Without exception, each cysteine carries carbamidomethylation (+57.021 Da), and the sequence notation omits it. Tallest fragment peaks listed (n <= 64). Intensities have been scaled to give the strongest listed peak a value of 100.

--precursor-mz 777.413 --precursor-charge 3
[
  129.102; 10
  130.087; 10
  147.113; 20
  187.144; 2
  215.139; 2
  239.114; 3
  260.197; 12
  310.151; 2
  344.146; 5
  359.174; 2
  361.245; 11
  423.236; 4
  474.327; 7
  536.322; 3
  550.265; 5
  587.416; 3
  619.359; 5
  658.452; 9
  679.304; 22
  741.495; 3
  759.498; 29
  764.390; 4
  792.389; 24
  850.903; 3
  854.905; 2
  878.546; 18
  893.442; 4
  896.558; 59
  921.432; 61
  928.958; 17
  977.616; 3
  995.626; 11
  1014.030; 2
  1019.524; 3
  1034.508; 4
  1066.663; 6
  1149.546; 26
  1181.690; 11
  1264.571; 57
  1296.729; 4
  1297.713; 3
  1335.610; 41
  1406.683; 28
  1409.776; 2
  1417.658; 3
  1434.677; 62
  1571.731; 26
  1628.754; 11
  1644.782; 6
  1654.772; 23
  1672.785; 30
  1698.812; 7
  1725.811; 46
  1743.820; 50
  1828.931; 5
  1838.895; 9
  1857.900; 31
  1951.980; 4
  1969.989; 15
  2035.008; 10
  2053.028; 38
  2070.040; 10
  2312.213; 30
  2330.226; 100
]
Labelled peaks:
y1 +K 147.11
y2 +L 260.20
y3 +T 361.25
y4 +L 474.33
y5 +I 587.42
y6 +A 658.45
y7 +T 759.50
y8 +H 896.56
y9 +V 995.63
y10 +A 1066.66
y11 +D 1181.69
y12 +D 1296.73
b4 550.27
b5 +E 679.30
b6 +L 792.39
b7 +E 921.43
b8 +L 1034.51
b9 +D 1149.55
b10 +D 1264.57
b11 +A 1335.61
b12 +V 1434.68
b13 +H 1571.73
b14 +T 1672.79
b15 +A 1743.82
b16++ +I 928.96
b17 +L 1969.99
y1-H2O 129.10
y1-NH3 130.09
y7-H2O 741.50
y8-H2O 878.55
y9-H2O 977.62
b12-NH3 1417.66
b14-H2O 1654.77
b15-H2O 1725.81
b16-H2O 1838.90
b17-H2O 1951.98
b18-H2O 2053.03
a6 764.39
a7 893.44
a12 1406.68
a14 1644.78
p 2330.23
int(LT-CO) 187.14
int(LT) 215.14
int(HT) 239.11
int(HTA) 310.15
int(LDD) 344.15
int(HTAI) 423.24
Top hit: RYTEELELDDAVHTAILTLK
Probability correct: 0.99
PTMs: none
Elemental formula: C103H168N26O35
Calculated monoisotopic mass: 2329.2165 Da
Intensity explained: 88%

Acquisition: Species listed for the study: Spodoptera frugiperda and Trichoplusia ni. Sample details: strain: High Five; material: cells; extract: tryptic peptides, high pH reversed-phase prefractionated; method: MaxQuant Andromeda peak list, HCD FTMS. Enzymatic digestion was performed using trypsin. Fragment m/z values are singly charged equivalents where a charge could be assigned, and as recorded otherwise.